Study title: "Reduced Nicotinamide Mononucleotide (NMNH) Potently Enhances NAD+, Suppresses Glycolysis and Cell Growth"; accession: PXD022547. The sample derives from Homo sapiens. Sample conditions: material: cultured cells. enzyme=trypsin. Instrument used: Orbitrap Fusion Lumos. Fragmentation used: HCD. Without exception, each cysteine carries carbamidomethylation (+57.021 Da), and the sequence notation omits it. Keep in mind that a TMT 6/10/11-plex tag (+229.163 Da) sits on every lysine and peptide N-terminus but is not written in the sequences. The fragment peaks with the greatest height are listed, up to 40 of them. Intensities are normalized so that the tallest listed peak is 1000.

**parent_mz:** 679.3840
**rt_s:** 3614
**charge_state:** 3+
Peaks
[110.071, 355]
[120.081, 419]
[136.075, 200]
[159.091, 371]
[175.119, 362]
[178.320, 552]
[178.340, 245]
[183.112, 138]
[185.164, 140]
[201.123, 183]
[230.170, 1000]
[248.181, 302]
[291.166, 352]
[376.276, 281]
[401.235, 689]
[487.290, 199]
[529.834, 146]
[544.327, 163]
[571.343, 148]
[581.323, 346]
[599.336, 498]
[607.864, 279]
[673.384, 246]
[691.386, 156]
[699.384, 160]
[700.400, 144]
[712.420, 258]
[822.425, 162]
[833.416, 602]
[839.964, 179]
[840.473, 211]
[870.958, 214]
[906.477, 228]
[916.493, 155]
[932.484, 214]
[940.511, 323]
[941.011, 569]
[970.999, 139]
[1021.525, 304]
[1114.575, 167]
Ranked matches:
  EKEAGLQMFGQLAR [probable]
Theoretical neutral mass: 2035.1290 Da
Error: +0.6 ppm
Bonds covered: 5 of 13
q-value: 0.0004
Protein: Ubiquitin conjugation factor E4 A (UBE4A, Q14139)
Protein positions: 831-844
Organism: Homo sapiens
Interpreted peaks:
* 175.119 = y1
* 487.290 = y4
* 544.327 = y5
* 691.386 = y6
* 822.425 = y7
* 607.864 = b7^2+
* 673.384 = b8^2+
* 599.336 = b7-17^2+
* 120.081 = Imm-F
* 230.170 = cleaved tag